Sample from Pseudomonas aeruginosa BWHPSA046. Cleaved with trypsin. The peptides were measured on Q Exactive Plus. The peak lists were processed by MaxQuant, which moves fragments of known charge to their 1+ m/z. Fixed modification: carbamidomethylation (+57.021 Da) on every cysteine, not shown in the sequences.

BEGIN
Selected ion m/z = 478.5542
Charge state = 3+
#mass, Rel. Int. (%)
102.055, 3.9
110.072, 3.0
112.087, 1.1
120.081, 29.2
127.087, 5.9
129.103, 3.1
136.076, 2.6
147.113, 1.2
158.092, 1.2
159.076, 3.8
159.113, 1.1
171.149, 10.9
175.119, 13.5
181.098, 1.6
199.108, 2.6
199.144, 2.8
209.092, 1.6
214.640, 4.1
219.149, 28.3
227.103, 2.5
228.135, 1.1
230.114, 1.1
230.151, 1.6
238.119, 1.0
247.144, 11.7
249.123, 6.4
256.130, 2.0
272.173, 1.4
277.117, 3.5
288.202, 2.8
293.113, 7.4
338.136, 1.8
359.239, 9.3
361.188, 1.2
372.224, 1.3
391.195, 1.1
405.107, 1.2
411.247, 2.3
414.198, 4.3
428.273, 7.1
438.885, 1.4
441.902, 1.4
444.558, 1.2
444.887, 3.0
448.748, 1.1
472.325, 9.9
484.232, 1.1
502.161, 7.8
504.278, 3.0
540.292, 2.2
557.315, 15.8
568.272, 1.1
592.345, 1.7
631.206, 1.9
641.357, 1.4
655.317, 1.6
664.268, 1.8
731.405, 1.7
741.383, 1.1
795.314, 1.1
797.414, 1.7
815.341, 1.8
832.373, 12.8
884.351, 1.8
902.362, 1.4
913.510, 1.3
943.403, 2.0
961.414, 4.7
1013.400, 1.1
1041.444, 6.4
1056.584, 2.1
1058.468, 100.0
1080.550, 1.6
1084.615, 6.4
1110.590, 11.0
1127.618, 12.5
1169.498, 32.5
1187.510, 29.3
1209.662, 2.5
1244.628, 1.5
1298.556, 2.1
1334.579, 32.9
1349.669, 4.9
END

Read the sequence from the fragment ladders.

For the precursor at m/z 478.5542 in charge state 3+, the neutral mass is 1432.641 Da.

Series: y; read from: C-terminus; start: water plus a proton (19.018):
y1 175.119: +156.101 = R
y3 428.273: +253.154 = a gap that could be P + R
y4 557.315: +129.042 = E
y6 832.373: +275.058 = a gap that could be C(+57.02) + D
y7 961.414: +129.041 = E
y8 1058.468: +97.054 = P
y9 1187.510: +129.042 = E
y10 1334.579: +147.069 = F
The whole peptide (MH+) lies 99.07 above the last y ion, matching V

Combined: VFEPE[275.058]E[253.154]R. These steps give only the mass of each gap.

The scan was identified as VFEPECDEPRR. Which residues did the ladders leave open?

275.058 = C[+57.0215]D (calculated 275.058)
253.154 = PR (calculated 253.154)
Its calculated mass is 1432.641 Da, and the precursor gives 1432.641.

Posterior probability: 99%
Ions assigned:
y8	1058.468
y10	1334.579
y9-H2O	1169.498
y9	1187.510
Imm-F	120.081
a2	219.149
y4	557.315
y1	175.119
y6	832.373
b2	247.144
internal PECD	502.161
y3	428.273
y8-NH3	1041.444
internal FE-CO	249.123
y7	961.414
y3++	214.640
Imm-E	102.055
internal FE	277.117
internal EP-CO	199.108
internal EP	227.103
y3-NH3	411.247
y4-NH3	540.292
y7-H2O	943.403
internal PECDE	631.206
y6-NH3	815.341
y5-NH3	655.317
internal EP-H2O	209.092
internal ECD	405.107
y1-NH3	158.092
Imm-R-NH3	112.087